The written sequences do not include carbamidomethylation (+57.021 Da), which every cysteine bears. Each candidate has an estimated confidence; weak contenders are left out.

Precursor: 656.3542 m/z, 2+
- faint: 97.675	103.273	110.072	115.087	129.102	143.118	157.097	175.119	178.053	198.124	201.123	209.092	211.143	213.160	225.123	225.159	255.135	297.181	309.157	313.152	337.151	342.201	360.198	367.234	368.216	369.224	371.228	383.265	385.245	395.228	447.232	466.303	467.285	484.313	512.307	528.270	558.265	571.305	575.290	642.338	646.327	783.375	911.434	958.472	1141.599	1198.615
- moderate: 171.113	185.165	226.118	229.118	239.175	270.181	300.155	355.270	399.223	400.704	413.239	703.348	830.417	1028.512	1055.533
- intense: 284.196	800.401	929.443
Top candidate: LGLVEPGAQSGQR, probability 99%
Mods: none; Formula: C55H94N18O19; Precursor mass error: -0.3 ppm; Bonds covered: 11 of 12; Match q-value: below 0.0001; Precursor neutral mass: 1310.694 Da; Residues whose order the peaks leave open: G11-Q12
Ions assigned: {"143.118": "a2", "171.113": "b2", "175.119": "y1", "185.165": "LV-CO internal", "201.123": "VE-CO internal", "213.160": "LV internal", "226.118": "PGA internal", "229.118": "VE internal", "270.181": "GLV internal", "284.196": "b3", "342.201": "LVE internal", "355.270": "a4", "360.198": "y3", "383.265": "b4", "399.223": "GLVE internal", "400.704": "y8²⁺", "447.232": "y4", "484.313": "a5", "512.307": "b5", "558.265": "y5-NH3", "571.305": "y11²⁺", "575.290": "y5", "646.327": "y6", "703.348": "y7", "783.375": "y8-NH3", "800.401": "y8", "911.434": "y9-H2O", "929.443": "y9", "1028.512": "y10", "1141.599": "y11", "1198.615": "y12"}

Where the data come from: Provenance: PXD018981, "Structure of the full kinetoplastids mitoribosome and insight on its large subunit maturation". Species in the dataset: Leishmania tarentolae and Trypanosoma cruzi cruzi. Peptides were generated by digestion with trypsin. Spectra were acquired by HCD fragmentation; the instrument was Q Exactive.